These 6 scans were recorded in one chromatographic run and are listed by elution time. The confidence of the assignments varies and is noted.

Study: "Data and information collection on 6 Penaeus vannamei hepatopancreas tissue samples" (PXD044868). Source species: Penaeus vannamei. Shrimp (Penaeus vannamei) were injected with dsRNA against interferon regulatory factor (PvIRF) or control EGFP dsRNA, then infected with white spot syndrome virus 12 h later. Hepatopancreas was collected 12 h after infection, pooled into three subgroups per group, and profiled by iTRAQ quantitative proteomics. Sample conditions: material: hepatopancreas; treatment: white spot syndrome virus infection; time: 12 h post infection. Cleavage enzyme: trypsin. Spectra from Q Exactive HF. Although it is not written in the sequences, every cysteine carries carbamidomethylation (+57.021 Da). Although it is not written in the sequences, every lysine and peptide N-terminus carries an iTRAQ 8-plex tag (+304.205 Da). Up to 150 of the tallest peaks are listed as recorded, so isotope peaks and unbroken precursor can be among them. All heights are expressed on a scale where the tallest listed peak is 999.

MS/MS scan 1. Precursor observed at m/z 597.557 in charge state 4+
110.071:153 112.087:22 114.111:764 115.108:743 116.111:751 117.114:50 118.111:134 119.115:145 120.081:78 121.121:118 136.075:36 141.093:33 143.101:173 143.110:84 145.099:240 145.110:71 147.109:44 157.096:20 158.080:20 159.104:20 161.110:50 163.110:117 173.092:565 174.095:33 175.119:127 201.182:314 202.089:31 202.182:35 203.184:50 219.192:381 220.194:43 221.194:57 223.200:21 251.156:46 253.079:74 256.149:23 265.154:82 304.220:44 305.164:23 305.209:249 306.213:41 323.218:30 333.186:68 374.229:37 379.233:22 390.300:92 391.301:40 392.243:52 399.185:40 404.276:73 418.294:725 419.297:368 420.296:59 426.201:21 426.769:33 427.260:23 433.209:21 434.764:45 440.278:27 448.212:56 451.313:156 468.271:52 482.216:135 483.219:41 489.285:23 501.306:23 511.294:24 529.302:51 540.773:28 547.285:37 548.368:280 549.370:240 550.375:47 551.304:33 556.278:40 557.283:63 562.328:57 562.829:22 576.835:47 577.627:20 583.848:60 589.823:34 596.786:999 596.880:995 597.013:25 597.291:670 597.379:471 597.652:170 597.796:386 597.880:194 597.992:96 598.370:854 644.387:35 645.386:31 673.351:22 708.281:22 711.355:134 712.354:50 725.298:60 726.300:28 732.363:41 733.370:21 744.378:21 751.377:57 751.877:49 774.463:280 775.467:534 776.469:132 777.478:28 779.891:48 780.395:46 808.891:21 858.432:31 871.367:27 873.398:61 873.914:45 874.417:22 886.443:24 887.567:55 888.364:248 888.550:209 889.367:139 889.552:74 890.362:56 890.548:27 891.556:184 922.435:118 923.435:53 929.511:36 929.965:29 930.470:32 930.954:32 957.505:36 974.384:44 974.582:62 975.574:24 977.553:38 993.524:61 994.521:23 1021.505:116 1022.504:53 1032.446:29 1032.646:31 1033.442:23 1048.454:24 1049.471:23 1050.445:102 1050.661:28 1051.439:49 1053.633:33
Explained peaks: y1 at 175.119, y3 at 333.186, y4 at 448.212, y5 at 547.285, y7 at 732.363, y15^2 at 808.891, y16^2 at 873.398, y17^2 at 929.965, b1 at 392.243, b2 at 529.302, b2^2 at 265.154, b5 at 886.443, b10^2 at 751.377, b11^2 at 779.891, b2-H2O at 511.294, b2-H2O^2 at 256.149, a2 at 501.306, imm(H) at 110.071, imm(R-NH3) at 112.087, cleaved tag at 305.209, reporter at 114.111, reporter at 115.108, reporter at 116.111, reporter at 117.114, reporter at 118.111, reporter at 119.115, reporter at 121.121, cleaved tag 13C at 306.213, y7 13C at 733.370, b10^2 13C at 751.877, b11^2 13C at 780.395, y17^2 13C at 930.470
Suggested sequence: SHLEN[Deamidated]NRPTFGPGQVDSAR [tentative]; or SHLENN[Deamidated]RPTFGPGQVDSAR [doubtful]
Same sequence; the site is what is uncertain.
Organism: Penaeus vannamei

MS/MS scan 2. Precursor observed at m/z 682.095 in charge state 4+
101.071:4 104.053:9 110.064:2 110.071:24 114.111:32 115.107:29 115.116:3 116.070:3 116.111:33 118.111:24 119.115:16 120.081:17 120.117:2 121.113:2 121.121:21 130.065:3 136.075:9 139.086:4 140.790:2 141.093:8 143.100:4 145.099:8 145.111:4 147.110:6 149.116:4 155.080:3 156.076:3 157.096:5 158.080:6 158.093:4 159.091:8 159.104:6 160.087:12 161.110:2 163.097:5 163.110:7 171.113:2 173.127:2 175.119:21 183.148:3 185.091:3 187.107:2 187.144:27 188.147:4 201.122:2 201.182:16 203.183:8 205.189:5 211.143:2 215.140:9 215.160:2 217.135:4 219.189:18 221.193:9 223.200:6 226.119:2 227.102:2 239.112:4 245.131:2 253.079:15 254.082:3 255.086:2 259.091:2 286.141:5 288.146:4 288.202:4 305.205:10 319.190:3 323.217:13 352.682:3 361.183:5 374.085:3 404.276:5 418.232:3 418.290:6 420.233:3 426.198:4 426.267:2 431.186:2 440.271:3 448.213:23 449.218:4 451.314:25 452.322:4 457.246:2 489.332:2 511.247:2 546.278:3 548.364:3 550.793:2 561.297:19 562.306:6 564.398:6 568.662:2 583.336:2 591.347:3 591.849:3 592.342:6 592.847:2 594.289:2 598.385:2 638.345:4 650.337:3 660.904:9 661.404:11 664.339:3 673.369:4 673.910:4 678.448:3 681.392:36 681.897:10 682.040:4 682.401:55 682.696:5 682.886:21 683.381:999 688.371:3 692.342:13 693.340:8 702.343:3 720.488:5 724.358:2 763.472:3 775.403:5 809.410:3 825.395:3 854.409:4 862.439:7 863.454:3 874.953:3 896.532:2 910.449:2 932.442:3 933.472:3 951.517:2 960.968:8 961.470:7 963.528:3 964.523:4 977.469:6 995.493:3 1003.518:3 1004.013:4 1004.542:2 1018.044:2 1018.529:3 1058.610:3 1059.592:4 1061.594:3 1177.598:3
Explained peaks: y1 at 175.119, y3 at 361.183, y4 at 448.213, y5 at 561.297, y6 at 692.342, y8 at 862.439, y9 at 977.469, y11 at 1177.598, b13^2 at 874.953, b15^2 at 960.968, y1-NH3 at 158.093, y4-NH3 at 431.186, b12-H2O^2 at 809.410, int IN[Deamidated]G at 286.141, imm(M) at 104.053, imm(H) at 110.071, reporter at 114.111, reporter at 115.107, reporter at 115.116, reporter at 116.111, reporter at 118.111, reporter at 119.115, reporter at 120.117, reporter at 121.113, reporter at 121.121, y4 13C at 449.218, y6 13C at 693.340, b15^2 13C at 961.470
Suggested sequence: TITTHFGSDHFSIN[Deamidated]GLMLSGER [fairly confident]
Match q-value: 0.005

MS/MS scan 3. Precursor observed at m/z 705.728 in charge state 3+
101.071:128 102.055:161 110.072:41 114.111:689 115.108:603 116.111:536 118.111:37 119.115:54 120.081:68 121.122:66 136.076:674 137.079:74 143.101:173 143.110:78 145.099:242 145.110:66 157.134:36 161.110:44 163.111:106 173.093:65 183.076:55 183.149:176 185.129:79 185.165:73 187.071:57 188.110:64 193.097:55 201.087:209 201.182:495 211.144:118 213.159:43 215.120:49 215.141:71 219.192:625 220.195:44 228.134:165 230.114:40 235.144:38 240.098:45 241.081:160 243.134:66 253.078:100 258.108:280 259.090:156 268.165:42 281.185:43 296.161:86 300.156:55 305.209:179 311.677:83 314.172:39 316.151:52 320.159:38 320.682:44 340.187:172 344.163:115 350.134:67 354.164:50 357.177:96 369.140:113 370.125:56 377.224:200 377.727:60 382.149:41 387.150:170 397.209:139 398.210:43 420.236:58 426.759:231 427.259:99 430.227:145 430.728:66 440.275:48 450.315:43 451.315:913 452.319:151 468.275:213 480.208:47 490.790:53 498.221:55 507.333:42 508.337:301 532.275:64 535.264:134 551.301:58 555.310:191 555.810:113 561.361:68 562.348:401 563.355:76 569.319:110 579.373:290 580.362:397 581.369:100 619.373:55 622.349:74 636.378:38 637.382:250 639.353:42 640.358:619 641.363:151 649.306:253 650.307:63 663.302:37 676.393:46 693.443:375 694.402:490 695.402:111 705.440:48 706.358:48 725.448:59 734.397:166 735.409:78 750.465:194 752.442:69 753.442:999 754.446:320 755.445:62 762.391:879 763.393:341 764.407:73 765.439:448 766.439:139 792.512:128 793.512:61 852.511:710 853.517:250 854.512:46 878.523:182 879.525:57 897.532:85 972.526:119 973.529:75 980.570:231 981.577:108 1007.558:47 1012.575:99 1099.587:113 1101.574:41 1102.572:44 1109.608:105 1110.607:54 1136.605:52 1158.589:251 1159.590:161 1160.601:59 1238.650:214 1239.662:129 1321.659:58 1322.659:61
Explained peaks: y1 at 451.315, y2 at 580.362, y3 at 693.443, y4 at 792.512, y9^2 at 676.393, b1 at 420.236, b2 at 535.264, b4 at 649.306, b5 at 762.391, b7 at 972.526, b8 at 1101.574, b9 at 1158.589, b10 at 1321.659, y2-H2O at 562.348, y11-H2O^2 at 752.442, a5 at 734.397, int GGL at 228.134, int GLP at 268.165, int IEG at 300.156, int GYV at 320.159, int PIE at 340.187, int EGY at 350.134, int PIEG at 397.209, imm(E) at 102.055, imm(Y) at 136.076, cleaved tag at 305.209, reporter at 114.111, reporter at 115.108, reporter at 116.111, reporter at 118.111, reporter at 119.115, reporter at 121.122, imm(Y) 13C at 137.079, int PIEG 13C at 398.210, y1 13C at 452.319, y2-H2O 13C at 563.355, y2 13C at 581.369, b4 13C at 650.307, b5 13C at 763.393, y4 13C at 793.512, b7 13C at 973.529, b8 13C at 1102.572, b9 13C at 1159.590, b9 13C2 at 1160.601, b10 13C at 1322.659
Suggested sequence: DDGGLPIEGYVIEK at M+2 [confident]
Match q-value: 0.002
Organism: Penaeus vannamei

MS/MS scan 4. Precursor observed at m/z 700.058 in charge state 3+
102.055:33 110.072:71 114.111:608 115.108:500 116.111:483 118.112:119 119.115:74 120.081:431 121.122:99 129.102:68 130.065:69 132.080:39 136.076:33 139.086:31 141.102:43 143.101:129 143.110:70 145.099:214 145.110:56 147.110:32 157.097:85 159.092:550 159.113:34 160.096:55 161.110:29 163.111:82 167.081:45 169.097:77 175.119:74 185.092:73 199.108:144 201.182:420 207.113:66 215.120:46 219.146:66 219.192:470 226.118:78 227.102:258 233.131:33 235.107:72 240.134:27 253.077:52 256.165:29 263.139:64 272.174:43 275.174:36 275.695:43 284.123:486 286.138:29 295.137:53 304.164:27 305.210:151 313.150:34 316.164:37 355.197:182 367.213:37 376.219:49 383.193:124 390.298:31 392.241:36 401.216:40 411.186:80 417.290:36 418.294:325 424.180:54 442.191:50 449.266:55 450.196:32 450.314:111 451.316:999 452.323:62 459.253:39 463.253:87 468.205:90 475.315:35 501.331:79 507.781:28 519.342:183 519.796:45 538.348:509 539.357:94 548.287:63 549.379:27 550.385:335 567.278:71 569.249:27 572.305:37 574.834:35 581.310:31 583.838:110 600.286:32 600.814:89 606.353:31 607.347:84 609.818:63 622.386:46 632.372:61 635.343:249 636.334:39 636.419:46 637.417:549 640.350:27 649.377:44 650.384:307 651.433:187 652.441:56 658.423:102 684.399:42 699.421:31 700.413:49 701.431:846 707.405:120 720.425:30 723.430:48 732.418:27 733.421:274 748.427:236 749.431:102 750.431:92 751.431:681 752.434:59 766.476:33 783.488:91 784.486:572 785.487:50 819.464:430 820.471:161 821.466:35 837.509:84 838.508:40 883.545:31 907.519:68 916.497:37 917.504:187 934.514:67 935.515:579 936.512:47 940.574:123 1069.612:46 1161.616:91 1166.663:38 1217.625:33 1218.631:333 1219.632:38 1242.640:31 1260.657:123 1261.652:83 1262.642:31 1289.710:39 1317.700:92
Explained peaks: y1 at 451.316, y2 at 538.348, y3 at 651.433, y4 at 837.509, b1 at 392.241, b2 at 449.266, b3 at 635.343, b4 at 748.427, b5 at 819.464, b10 at 1260.657, b10-H2O at 1242.640, a3 at 607.347, int PAG at 226.118, int APA at 240.134, int PAGS at 313.150, int PAGSE at 442.191, imm(E) at 102.055, imm(W) at 159.092, cleaved tag at 305.210, reporter at 114.111, reporter at 115.108, reporter at 116.111, reporter at 118.112, reporter at 119.115, reporter at 121.122, imm(W) 13C at 160.096, y1 13C at 452.323, y3 13C at 652.441, b4 13C at 749.431, b4 13C2 at 750.431, b5 13C at 820.471, y4 13C at 838.508, b10 13C at 1261.652
Suggested sequence: SGWIAPAGSEWLSK at M+1 [confident]
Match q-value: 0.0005
Organism: Penaeus vannamei

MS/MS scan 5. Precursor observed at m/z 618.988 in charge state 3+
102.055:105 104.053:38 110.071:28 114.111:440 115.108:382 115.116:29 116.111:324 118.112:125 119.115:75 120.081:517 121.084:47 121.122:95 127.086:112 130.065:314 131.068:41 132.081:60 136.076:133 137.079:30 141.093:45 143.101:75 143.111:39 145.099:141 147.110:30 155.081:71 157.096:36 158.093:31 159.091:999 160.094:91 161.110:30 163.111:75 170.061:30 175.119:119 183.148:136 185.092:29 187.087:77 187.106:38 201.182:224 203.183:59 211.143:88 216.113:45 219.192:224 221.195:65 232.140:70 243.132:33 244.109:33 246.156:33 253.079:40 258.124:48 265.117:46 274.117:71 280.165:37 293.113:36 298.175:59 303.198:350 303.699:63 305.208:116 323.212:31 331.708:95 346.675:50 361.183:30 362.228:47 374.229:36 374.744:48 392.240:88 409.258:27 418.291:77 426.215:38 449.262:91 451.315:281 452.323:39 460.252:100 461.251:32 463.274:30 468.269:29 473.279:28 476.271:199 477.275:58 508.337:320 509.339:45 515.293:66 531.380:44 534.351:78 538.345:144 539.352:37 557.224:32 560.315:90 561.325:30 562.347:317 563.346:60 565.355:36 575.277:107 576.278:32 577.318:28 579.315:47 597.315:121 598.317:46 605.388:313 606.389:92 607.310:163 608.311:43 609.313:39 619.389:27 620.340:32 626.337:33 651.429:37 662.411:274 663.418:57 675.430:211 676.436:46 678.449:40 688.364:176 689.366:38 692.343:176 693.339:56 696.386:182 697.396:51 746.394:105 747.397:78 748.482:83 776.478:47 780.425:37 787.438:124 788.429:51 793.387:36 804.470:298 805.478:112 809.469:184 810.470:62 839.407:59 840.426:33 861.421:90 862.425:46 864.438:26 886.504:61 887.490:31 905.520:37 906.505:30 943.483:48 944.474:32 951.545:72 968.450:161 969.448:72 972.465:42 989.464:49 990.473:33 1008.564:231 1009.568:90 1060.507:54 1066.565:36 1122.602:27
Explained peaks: y1 at 175.119, y2 at 232.140, y3 at 361.183, y4 at 460.252, y5 at 575.277, y6 at 688.364, y7 at 787.438, y8 at 886.504, b1 at 392.240, b2 at 463.274, b3 at 577.318, b4 at 692.343, b5 at 839.407, b6 at 968.450, y1-NH3 at 158.093, imm(E) at 102.055, reporter at 114.111, reporter at 115.108, reporter at 115.116, reporter at 116.111, reporter at 118.112, reporter at 119.115, reporter at 121.122, y4 13C at 461.251, y5 13C at 576.278, y6 13C at 689.366, b6 13C at 969.448
Suggested sequence: SANDFEVVLDVEGR at M+1 [fairly confident]
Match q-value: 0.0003

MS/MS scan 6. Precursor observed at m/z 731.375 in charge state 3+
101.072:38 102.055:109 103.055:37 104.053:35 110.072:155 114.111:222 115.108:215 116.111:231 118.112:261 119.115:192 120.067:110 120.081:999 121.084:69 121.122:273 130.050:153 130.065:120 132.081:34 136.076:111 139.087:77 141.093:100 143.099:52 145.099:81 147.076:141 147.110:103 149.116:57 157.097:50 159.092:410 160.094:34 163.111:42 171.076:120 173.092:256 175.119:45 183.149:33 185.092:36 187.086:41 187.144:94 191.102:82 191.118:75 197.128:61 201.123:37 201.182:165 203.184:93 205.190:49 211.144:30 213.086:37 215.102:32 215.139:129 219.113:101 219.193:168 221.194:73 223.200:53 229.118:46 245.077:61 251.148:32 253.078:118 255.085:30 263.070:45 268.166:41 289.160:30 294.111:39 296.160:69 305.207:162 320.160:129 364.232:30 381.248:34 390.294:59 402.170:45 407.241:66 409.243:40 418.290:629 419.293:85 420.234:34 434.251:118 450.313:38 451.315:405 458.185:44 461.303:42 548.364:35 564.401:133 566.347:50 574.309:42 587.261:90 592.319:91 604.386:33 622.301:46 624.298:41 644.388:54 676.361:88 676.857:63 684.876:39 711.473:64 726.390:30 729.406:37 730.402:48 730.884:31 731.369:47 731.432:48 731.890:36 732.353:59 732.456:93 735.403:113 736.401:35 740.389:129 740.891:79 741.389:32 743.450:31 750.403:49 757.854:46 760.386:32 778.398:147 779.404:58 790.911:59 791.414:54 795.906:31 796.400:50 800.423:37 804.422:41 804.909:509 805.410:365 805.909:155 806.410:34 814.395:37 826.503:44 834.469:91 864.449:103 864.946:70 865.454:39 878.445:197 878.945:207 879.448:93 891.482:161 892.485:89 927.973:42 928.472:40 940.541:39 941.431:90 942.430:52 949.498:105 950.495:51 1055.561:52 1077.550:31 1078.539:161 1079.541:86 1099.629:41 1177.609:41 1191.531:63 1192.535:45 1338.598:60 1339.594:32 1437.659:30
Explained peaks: y2 at 191.102, b1 at 418.290, b3 at 644.388, b4 at 743.450, b7 at 1099.629, b9^2 at 676.361, b10^2 at 740.389, b11^2 at 804.909, b12^2 at 878.445, b13^2 at 927.973, y1-H2O at 102.055, y2-H2O at 173.092, y3-H2O at 320.160, b11-H2O^2 at 795.906, b11-NH3^2 at 796.400, a1 at 390.294, imm(Q) at 101.072, imm(H) at 110.072, reporter at 114.111, reporter at 115.108, reporter at 116.111, reporter at 118.112, reporter at 119.115, reporter at 121.122, b1 13C at 419.293, b9^2 13C at 676.857, b10^2 13C at 740.891, b10^2 13C2 at 741.389, b11^2 13C at 805.410, b11^2 13C2 at 805.909, b11^2 13C3 at 806.410, b12^2 13C at 878.945, b12^2 13C2 at 879.448, b13^2 13C at 928.472
Suggested sequence: LPEVQLDHDQEFVFAT [confident]
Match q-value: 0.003
Organism: Penaeus vannamei